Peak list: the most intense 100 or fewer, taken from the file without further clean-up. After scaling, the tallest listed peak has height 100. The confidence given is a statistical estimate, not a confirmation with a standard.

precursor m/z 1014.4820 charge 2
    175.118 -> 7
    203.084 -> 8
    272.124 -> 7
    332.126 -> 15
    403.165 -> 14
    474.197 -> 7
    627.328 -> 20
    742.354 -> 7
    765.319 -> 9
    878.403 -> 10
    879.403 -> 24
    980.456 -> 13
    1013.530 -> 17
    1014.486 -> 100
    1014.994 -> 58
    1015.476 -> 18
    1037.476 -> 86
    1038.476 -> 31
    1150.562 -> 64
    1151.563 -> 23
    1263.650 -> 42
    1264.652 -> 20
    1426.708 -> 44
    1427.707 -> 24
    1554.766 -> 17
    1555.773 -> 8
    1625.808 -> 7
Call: MAEAAQYLLGTHDFSAFR (95%) or MAEAAQYLIGTHDFSAFR (5%)
I/L variants: identical fragment masses.
Modifications: none
Formula: C91H134N24O27S
Share of listed intensity explained: 95%
Bond coverage: 13 of 17
Source protein: tRNA pseudouridine synthase A (truA, A0A140FW51)
Species: Pseudomonas putida
Observed mass: 2026.949 Da
Stretches of unproven order: M1-A2, F14-F17
Identified fragments (first sequence): 175.118 y1+ | 203.084 b2+ | 272.124 internal AEA | 332.126 b3+ | 403.165 b4+ | 474.197 b5+ | 627.328 y5+ | 742.354 y6+ | 765.319 b7+ | 878.403 b8+ | 879.403 y7+ | 980.456 y8+ | 1014.486 parent++ | 1014.994 parent++ 13C | 1037.476 y9+ | 1038.476 y9+ 13C | 1150.562 y10+ | 1151.563 y10+ 13C | 1263.650 y11+ | 1264.652 y11+ 13C | 1426.708 y12+ | 1427.707 y12+ 13C | 1554.766 y13+ | 1555.773 y13+ 13C | 1625.808 y14+

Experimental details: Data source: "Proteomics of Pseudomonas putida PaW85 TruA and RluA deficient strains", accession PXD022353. organism=Pseudomonas putida KT2440. Conditions of this sample: strain: PaW85 (KT2440 isogenic); material: whole cells; genotype: rluA deletion; medium: M9 glucose + casamino acids; time: mid-log phase. The protease used was trypsin. Spectra were acquired on LTQ Orbitrap XL.